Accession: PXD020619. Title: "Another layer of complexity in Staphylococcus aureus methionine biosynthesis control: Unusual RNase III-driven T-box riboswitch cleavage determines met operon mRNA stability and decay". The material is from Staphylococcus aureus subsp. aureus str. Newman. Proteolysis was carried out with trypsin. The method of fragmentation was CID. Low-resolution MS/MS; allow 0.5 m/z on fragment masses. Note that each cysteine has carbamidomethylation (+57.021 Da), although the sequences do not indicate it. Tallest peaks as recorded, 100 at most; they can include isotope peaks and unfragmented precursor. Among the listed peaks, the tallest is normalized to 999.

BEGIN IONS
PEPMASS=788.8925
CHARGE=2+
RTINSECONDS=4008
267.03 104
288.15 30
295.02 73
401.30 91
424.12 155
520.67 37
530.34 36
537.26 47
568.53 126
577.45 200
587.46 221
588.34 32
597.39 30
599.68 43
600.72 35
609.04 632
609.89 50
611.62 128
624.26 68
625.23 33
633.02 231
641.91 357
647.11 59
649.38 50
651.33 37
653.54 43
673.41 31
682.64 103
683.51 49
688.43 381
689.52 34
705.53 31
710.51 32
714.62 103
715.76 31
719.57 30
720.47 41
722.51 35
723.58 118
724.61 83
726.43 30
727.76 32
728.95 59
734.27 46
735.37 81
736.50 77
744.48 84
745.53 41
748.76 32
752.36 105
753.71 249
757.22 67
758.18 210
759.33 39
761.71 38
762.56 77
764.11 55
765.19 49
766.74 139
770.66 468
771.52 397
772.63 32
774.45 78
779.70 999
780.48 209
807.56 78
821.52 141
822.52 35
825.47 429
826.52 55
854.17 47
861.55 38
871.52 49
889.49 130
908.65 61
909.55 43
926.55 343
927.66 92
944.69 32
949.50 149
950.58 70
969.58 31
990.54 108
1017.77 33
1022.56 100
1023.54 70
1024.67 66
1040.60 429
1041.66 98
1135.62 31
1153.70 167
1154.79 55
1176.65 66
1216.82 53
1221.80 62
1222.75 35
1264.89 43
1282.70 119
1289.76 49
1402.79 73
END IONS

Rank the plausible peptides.
MYELNTHTGEIIR (high)

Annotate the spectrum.
288.15 = y2+; 401.30 = y3+; 530.34 = y4+; 587.46 = y5+; 688.43 = y6+; 825.47 = y7+; 926.55 = y8+; 1040.60 = y9+; 1153.70 = y10+; 577.45 = y10++; 1282.70 = y11+; 641.91 = y11++; 723.58 = y12++; 424.12 = b3+; 537.26 = b4+; 651.33 = b5+; 752.36 = b6+; 889.49 = b7+; 990.54 = b8+; 1176.65 = b10+; 1289.76 = b11+; 1402.79 = b12+; 807.56 = y7-H2O+; 1022.56 = y9-H2O+; 1135.62 = y10-H2O+; 568.53 = y10-H2O++; 633.02 = y11-H2O++; 714.62 = y12-H2O++; 734.27 = b6-H2O+; 735.37 = b6-NH3+; 267.03 = a2+; 779.70 = parent-H2O++; 588.34 = y5+ 13C; 689.52 = y6+ 13C; 826.52 = y7+ 13C; 927.66 = y8+ 13C; 1041.66 = y9+ 13C; 1154.79 = y10+ 13C

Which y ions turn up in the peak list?
y2, y3, y4, y5, y6, y7, y8, y9, y10, y11 and y12.

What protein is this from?
Uncharacterized protein SAV1921 (SAV1921, Q99SW6), residues 112 to 124.

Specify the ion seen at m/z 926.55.
m/z 926.55 = y8+; the last 8 residues (THTGEIIR), charge 1+.